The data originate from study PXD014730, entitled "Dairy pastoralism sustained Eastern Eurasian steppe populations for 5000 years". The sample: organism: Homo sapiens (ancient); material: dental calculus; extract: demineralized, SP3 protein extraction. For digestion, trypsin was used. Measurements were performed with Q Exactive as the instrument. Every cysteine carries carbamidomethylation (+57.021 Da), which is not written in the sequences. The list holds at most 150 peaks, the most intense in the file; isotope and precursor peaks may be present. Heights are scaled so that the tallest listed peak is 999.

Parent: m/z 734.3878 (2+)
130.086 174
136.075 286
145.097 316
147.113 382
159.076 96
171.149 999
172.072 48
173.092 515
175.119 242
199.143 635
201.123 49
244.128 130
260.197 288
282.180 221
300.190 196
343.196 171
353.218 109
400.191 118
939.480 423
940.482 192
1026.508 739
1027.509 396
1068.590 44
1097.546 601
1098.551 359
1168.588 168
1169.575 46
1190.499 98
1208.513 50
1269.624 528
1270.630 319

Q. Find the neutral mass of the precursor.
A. 1466.761 Da, calculated as (m/z − 1.00728) × 2.

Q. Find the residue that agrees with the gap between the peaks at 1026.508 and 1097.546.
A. gap=71.038; residue=alanine (A); residue mass=71.037

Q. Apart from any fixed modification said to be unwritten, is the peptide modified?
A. No modifications to list.

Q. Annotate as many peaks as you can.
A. y1 +K at 147.113, y2 +L at 260.197, y8 at 939.480, y9 +S at 1026.508, y10 +A at 1097.546, y11 +A at 1168.588, y12 +T at 1269.624, b2 +VV at 199.143, b3 +T at 300.190, y1-NH3 at 130.086, b3-H2O at 282.180, b4-H2O at 353.218, a2 at 171.149, internal-TA-CO at 145.097, internal-AS at 159.076, internal-TA at 173.092, internal-VT at 201.123, internal-TAA at 244.128, internal-QTL at 343.196, immonium Y at 136.075, y8 iso1 at 940.482, y9 iso1 at 1027.509, y10 iso1 at 1098.551, y12 iso1 at 1270.630

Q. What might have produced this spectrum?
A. {"VVTAASGTYEQTLK": "99%"}

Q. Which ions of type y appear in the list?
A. y1, y2, y8, y9, y10, y11 and y12.